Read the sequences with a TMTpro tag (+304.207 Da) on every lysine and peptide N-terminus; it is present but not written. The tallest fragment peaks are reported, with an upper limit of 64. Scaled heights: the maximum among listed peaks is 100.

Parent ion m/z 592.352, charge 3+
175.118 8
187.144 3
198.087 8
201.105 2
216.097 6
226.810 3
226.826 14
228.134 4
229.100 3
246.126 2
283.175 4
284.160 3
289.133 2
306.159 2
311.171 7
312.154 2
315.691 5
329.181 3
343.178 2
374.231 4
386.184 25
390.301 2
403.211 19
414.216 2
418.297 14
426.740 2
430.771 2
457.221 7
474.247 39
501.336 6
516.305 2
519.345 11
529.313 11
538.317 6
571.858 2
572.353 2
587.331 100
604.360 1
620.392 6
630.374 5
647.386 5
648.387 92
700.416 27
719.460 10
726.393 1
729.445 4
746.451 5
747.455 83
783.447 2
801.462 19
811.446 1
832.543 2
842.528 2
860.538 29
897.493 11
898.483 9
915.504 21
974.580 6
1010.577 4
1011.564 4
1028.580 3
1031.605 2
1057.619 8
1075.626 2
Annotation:
175.118,y1
306.159,y2
403.211,y3
474.247,y4
587.331,y5
700.416,y6
801.462,y7
915.504,y8
1028.580,y9
418.297,b1
519.345,b2
648.387,b3
747.455,b4
860.538,b5
974.580,b6
1075.626,b7
289.133,y2-NH3
386.184,y3-NH3
457.221,y4-NH3
783.447,y7-H2O
897.493,y8-H2O
898.483,y8-NH3
1010.577,y9-H2O
1011.564,y9-NH3
501.336,b2-H2O
630.374,b3-H2O
729.445,b4-H2O
842.528,b5-H2O
1057.619,b7-H2O
390.301,a1
620.392,a3
719.460,a4
832.543,a5
198.087,internal NT-H2O
201.105,internal PM-CO
216.097,internal NT
228.134,internal LN
229.100,internal PM
311.171,internal LNT-H2O
329.181,internal LNT
Potential peptides:
1) LTEVLNTIIAPMR (99%)
Mods: only the fixed ones
Calculated mass: 1774.0347 Da
Explained intensity: 88%
Protein: Tryptophan--tRNA ligase (trpS, Q6MQG1)
Residues: 276-288
Organism: Bdellovibrio bacteriovorus
Measured neutral mass: 1774.034 Da
Residues whose order the peaks leave open: none

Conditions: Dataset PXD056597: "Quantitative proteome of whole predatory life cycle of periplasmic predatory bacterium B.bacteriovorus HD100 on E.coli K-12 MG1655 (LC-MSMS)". Organism: Bdellovibrio bacteriovorus HD100. Experimental condition: strain: HD100 and K-12 MG1655; material: cell pellet; genotype: wild type; medium: Ca/HEPES buffer. The digest was prepared with trypsin. What were the spectra measured on? Orbitrap Fusion Lumos.